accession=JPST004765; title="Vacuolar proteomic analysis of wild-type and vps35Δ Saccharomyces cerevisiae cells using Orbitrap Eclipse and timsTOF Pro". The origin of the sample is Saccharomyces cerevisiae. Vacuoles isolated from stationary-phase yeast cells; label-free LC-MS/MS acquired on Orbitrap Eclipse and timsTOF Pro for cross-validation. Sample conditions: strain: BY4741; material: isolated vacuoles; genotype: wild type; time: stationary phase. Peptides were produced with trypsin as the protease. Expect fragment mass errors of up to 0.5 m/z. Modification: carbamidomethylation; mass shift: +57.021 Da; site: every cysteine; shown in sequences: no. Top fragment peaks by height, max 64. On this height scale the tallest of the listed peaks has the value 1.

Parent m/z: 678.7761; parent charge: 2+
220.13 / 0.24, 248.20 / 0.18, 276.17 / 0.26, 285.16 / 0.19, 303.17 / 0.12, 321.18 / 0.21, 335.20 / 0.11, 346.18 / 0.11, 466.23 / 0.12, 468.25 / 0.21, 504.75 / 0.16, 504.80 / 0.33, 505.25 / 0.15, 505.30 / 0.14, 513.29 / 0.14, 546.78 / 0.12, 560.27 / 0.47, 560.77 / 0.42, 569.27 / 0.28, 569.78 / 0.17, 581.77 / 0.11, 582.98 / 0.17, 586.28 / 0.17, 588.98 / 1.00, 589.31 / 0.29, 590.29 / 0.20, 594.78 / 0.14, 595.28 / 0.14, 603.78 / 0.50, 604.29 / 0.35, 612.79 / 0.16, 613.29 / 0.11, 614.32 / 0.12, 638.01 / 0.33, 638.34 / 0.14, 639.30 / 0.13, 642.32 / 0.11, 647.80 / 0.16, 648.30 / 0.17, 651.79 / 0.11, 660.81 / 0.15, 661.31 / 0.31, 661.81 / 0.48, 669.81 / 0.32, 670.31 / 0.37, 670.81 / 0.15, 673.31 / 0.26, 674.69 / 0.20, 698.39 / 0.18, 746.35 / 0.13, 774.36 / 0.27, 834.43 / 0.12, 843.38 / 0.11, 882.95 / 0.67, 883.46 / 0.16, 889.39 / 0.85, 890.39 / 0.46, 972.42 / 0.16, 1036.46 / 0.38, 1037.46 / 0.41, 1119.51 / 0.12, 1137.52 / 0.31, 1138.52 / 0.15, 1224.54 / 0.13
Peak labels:
- 220.13: y2
- 303.17: y3-18
- 321.18: y3
- 468.25: y4
- 569.27: b9^2+ or b4-17
- 586.28: b4
- 612.79: b10^2+
- 669.81: precursor-18^2+
- 673.31: b5
- 746.35: a6
- 774.36: b6
- 889.39: b7
- 890.39: b7 13C
- 1036.46: b8
- 1119.51: b9-18
- 1137.52: b9
- 1138.52: b9 13C
- 1224.54: b10
Top hit: FWDHSTDFTSN (confidence 99%)
Modifications: none | Mass error: -3.1 ppm | Explained intensity: 31% | Backbone bonds with an ion: 7 of 10 | Organism: Saccharomyces cerevisiae | Neutral mass: 1355.538 Da | Peptide ends: one end was not made by the enzyme